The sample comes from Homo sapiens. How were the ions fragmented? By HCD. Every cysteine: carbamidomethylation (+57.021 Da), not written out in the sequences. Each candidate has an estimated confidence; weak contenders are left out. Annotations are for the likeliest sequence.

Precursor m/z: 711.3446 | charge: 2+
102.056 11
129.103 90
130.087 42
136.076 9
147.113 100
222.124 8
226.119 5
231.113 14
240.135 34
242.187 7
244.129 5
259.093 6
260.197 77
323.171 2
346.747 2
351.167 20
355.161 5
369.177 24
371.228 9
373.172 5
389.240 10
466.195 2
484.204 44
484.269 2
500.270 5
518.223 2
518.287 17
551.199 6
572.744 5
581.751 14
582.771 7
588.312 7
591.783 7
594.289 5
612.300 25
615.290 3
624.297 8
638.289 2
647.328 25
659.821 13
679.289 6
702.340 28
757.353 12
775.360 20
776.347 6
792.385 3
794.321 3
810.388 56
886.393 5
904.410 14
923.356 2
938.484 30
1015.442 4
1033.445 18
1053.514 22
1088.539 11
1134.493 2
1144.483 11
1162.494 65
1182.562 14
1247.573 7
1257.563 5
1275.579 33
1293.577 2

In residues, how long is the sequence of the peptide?
Residues: 11.

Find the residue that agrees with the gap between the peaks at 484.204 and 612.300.
Gap of 128.096 observed, consistent with residue mass 128.095 for lysine (K).

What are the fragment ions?
y1+	147.11
y2+	260.20
y3+	389.24
y4+	518.29
y5+	647.33
y6+	810.39
y7+	938.48
y8+	1053.51
y9+	1182.56
y9++	591.78
b2+	240.14
b3+	369.18
b4+	484.20
b5+	612.30
b6+	775.36
b7+	904.41
b8+	1033.45
b9+	1162.49
b9++	581.75
b10+	1275.58
b10++	638.29
y1-H2O+	129.10
y1-NH3+	130.09
y2-H2O+	242.19
y3-H2O+	371.23
y4-H2O+	500.27
y6-H2O+	792.39
y9-H2O++	582.77
b2-H2O+	222.12
b3-H2O+	351.17
b4-H2O+	466.20
b5-H2O+	594.29
b6-H2O+	757.35
b7-H2O+	886.39
b8-H2O+	1015.44
b9-H2O+	1144.48
b9-H2O++	572.74
b10-H2O+	1257.56
a9+	1134.49
p-H2O++	702.34
internal DK	244.13
internal EE	259.09
internal KED-H2O	355.16
internal KED	373.17
internal YEEE	551.20
imm. E	102.06
imm. Y	136.08

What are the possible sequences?
[-17.0265]-QKEDKYEEEIK (99%)

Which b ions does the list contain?
b2, b3, b4, b5, b6, b7, b8, b9 and b10.

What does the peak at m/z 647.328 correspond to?
m/z 647.328 is identified as y5+, representing the last 5 residues (EEEIK), charge 1+.

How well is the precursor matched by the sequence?
We calculate m/z 711.3434, so the error is +1.7 ppm.